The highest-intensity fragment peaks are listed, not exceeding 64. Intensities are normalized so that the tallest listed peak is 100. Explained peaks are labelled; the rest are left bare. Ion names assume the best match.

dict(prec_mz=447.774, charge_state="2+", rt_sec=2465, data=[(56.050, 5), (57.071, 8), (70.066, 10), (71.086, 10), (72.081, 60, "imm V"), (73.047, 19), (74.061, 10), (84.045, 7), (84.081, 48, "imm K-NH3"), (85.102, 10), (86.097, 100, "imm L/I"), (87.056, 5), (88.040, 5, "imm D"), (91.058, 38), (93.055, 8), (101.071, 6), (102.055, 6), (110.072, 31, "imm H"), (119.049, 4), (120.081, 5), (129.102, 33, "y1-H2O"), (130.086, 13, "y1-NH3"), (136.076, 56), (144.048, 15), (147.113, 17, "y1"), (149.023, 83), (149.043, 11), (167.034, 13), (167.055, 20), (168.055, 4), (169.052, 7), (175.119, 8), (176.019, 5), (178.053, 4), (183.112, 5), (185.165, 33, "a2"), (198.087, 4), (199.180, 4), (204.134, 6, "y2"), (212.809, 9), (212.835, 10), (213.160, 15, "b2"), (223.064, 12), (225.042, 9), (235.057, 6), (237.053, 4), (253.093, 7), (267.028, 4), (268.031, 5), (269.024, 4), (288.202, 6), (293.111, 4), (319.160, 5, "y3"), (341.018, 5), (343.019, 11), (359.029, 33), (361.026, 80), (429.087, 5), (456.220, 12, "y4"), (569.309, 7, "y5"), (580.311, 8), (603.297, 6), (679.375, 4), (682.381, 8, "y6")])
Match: VLLIHDGK
Conf.: 99%
Other candidates: none found
Modified residues: none
Theoretical neutral mass: 893.5335 Da
Explained intensity: 39%
Measured neutral mass: 893.533 Da
Stretches of unproven order: V1-L2

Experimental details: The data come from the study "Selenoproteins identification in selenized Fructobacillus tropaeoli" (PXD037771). Source organism: Fructobacillus tropaeoli. The proteins underwent trypsin digestion. These are HCD spectra acquired on Q Exactive HF.